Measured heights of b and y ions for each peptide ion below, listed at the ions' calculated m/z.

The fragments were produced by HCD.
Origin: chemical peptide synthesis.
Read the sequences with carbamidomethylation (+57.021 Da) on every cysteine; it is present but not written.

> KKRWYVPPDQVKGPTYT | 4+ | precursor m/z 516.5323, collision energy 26
120.066	100	y1
129.102	29	b2++
283.129	17	y2
431.258	49	b6++
479.785	22	b7++
560.651	2	b14+++
585.825	27	b9++
594.333	63	b15+++
648.688	51	b16+++
649.854	29	b10++
666.346	12	y6
699.388	29	b11++
763.436	10	b12++
765.414	5	y7
791.946	5	b13++
861.509	34	b6
890.996	5	b15++

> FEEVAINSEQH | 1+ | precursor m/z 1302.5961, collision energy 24
500.210	37	y4
576.266	14	b5
614.253	100	y5
689.350	30	b6
727.337	48	y6
798.374	53	y7
890.425	16	b8
897.442	15	y8
1019.468	30	b9
1026.485	23	y9
1147.527	57	b10

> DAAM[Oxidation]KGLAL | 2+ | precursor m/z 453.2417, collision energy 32
132.102	100	y1
187.071	67	b2
203.139	44	y2
258.108	24	b3
295.634	3	b6++
360.210	6	y7++
405.144	22	b4
501.340	35	y5
533.239	4	b5
590.260	24	b6
648.375	29	y6
703.344	37	b7
719.412	39	y7
774.381	14	b8

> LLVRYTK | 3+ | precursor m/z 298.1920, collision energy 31
147.113	56	y1
227.175	4	b2
248.160	25	y2
284.166	5	y4++
333.700	73	y5++
390.242	66	y6++
411.224	13	y3
567.325	72	y4
666.393	100	y5

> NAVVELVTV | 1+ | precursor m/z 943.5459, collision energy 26
186.087	1	b2
219.134	2	y2
285.156	17	b3
318.202	2	y3
384.224	21	b4
431.286	1	y4
513.267	31	b5
560.329	3	y5
626.351	100	b6
659.397	1	y6
725.419	59	b7
826.467	19	b8

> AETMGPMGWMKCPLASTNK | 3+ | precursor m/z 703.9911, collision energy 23
147.113	2	y1
201.087	37	b2
302.135	20	b3
365.708	5	y7++
433.175	2	b4
445.724	2	y8++
449.235	5	y4
490.197	3	b5
509.771	2	y9++
520.273	5	y5
575.291	5	y10++
633.357	2	y6
668.331	6	y11++
690.782	2	b12++
696.842	9	y12++
730.409	15	y7
810.888	41	y14++
839.399	100	y15++
890.440	6	y8
904.919	43	y16++
955.443	98	y17++
1019.964	2	y18++

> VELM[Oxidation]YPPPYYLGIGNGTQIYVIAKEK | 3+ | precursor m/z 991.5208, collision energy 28
147.113	4	y1
229.118	23	b2
342.202	16	b3
404.250	4	y3
475.287	11	y4
489.238	21	b4
588.372	6	y5
652.301	9	b5
682.383	2	y12++
687.440	4	y6
749.354	5	b6
846.407	4	b7
850.503	7	y7
1064.078	10	y19++
1106.523	6	b9
1112.604	35	y20++
1161.131	100	y21++
1242.662	17	y22++
1420.779	15	y13
1439.692	2	b12
1590.885	7	y15

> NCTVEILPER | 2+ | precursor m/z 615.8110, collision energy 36
175.119	40	y1
275.081	59	b2
304.162	3	y2
376.129	10	b3
401.214	66	y3
514.298	48	y4
604.240	3	b5
627.382	64	y5
756.425	100	y6
855.493	75	y7
956.541	88	y8
1116.572	2	y9